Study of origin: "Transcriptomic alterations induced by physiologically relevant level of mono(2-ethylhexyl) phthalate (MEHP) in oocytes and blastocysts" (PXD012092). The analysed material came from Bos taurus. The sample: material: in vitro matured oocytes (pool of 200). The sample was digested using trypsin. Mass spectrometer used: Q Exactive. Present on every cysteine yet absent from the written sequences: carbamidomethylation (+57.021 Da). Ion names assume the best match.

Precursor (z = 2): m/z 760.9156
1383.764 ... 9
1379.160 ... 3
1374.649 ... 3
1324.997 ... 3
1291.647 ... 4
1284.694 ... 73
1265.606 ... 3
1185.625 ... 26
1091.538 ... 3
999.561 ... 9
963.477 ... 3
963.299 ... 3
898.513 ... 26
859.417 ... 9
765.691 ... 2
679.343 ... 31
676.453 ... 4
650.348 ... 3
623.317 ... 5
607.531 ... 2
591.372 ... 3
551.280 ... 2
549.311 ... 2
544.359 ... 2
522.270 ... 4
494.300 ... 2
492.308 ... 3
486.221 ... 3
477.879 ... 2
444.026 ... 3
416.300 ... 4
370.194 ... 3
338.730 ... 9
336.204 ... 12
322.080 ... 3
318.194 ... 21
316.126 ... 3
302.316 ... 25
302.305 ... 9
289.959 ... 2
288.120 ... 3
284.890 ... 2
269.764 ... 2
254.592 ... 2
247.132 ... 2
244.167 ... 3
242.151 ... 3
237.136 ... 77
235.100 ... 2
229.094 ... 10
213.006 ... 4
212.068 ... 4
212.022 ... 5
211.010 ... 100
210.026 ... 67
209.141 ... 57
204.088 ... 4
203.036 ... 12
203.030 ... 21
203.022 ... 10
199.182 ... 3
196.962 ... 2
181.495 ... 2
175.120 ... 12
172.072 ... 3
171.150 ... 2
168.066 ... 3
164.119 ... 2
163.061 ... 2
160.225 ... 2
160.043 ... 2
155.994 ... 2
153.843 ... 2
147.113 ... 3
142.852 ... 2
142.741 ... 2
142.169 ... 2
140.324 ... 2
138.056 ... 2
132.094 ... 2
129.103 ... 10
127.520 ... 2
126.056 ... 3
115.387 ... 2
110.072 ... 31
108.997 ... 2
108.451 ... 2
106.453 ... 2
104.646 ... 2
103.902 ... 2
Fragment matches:
- y1 +R, 175.120
- y3 +LK, 416.300
- y4 +Q, 544.359
- y7 +PQE, 898.513
- y8 +T, 999.561
- y10 +GE, 1185.625
- y11 +V, 1284.694
- y12 +V, 1383.764
- b2 +HV, 237.136
- b3 +V, 336.204
- b5 +GE, 522.270
- b6 +T, 623.317
- b3-H2O, 318.194
- a2, 209.141
- int(QL), 242.151
- int(GET), 288.120
- imm. H, 110.072
Potential peptides:
1. HVVGETPQEQLKR, 99%
Modified residues: none
Elemental formula: C65H109N21O21
Monoisotopic mass: 1519.8107 Da
Precursor mass error: +3.9 ppm
Explained intensity: 44%
Bond coverage: 8 of 12
From protein: NLR family pyrin domain containing 8 (NLRP8, E1BL33)
Protein positions: 443-455
Stretches of unproven order: G4-E5, P7-E9, L11-K12